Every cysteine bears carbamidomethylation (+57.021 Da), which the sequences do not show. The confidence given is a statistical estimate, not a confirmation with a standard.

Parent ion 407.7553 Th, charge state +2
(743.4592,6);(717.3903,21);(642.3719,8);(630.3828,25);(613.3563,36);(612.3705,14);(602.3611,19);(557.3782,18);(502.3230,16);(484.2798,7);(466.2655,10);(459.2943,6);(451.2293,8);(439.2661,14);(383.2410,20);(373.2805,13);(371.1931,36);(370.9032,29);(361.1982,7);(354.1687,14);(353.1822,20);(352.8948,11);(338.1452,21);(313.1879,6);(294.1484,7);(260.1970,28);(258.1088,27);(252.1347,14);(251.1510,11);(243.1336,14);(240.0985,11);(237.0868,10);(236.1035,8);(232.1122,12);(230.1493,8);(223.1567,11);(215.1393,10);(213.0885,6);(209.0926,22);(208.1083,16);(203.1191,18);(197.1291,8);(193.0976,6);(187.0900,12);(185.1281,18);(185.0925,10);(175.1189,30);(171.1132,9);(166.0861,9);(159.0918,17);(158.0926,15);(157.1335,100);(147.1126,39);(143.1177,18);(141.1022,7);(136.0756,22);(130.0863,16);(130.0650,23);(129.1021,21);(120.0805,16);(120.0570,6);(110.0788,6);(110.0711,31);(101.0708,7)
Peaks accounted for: 147.1126 [y1]; 260.1970 [y2]; 373.2805 [y3]; 502.3230 [y4]; 630.3828 [y5]; 743.4592 [y6]; 185.1281 [b2]; 313.1879 [b3]; 129.1021 [y1-H2O]; 130.0863 [y1-NH3]; 612.3705 [y5-H2O]; 613.3563 [y5-NH3]; 157.1335 [a2]; 353.1822 [internal LQE-H2O]; 371.1931 [internal LQE]; 484.2798 [internal LQEL]; 101.0708 [imm(Q)]
Interpretation: ALQELLK [very high, 99%]
Modifications: none; Monoisotopic mass: 813.4960 Da; Precursor error: +0.1 ppm; Matched intensity: 38%; Bonds covered: 6 of 6; Source protein: RNA exonuclease 4 (Rexo4, Q6PAQ4); Taxon: Mus musculus; Neutral mass: 813.496 Da; Order taken from the database: none

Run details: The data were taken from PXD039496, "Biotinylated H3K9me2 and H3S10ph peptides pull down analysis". Sample species: Mus musculus. Recorded for this sample: strain: EGFP-SSC cell line; material: spermatogonial stem cell lysate; time: 48 h differentiation co-culture; extract: biotin-streptavidin peptide pull-down, on-bead digest. The digestion used trypsin. Tandem mass spectra were obtained on Orbitrap Fusion Lumos. These are deconvoluted peaks, so an ion of higher charge, the precursor included, can appear at its 1+ m/z.